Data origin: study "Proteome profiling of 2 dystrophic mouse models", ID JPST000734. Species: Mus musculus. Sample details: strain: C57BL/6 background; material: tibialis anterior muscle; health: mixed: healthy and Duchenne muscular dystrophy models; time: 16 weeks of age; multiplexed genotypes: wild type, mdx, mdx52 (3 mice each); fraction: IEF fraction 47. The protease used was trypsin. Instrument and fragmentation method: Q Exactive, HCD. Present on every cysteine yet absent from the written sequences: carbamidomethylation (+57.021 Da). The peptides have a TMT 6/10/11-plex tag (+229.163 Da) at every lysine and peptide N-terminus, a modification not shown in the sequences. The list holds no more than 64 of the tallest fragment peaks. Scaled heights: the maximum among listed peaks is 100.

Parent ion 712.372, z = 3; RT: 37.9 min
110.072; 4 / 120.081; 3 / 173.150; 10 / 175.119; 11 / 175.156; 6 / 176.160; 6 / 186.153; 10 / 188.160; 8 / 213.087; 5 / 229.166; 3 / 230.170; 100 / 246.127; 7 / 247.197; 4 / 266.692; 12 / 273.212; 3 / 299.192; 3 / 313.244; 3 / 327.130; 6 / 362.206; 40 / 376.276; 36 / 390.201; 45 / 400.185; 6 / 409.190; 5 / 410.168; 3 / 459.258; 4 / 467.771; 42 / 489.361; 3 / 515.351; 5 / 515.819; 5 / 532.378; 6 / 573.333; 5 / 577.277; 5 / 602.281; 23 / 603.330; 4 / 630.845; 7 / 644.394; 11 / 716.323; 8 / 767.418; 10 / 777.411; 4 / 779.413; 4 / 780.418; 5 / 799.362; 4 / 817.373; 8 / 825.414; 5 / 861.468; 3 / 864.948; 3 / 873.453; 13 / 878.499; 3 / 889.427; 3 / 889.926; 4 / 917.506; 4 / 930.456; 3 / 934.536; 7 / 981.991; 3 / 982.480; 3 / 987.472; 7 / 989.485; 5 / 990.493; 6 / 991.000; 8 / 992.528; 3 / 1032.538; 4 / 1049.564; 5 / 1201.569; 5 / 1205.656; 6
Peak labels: 213.087: internal PD | 230.170: intact tag | 266.692: y2 2+ | 327.130: internal PDN | 362.206: a1 | 376.276: y1 | 390.201: b1 | 459.258: a2 | 467.771: y5 2+ | 515.351: y2-NH3 | 532.378: y2 | 602.281: b3 | 603.330: y8 2+ | 644.394: y3-NH3 | 716.323: b4 | 767.418: y11 2+ | 799.362: b5-H2O | 817.373: b5 | 864.948: y13-NH3 2+ | 873.453: y13 2+ | 917.506: y5-NH3 | 930.456: b6 | 934.536: y5 | 987.472: b7 | 1032.538: y6-NH3 | 1049.564: y6 | 1201.569: b9 | 1205.656: y8
Potential peptides:
#1 CPDNTLGVDCIERK: 0.99
Mods: only the fixed ones
Elemental formula: C83[13C]8H153N23[15N]2O29S2
Theoretical neutral mass: 2134.0917 Da
Matched intensity: 70%
Bonds covered: 10 of 13
Protein: Nidogen-1 (Nid1, P10493)
Neutral mass: 2134.094 Da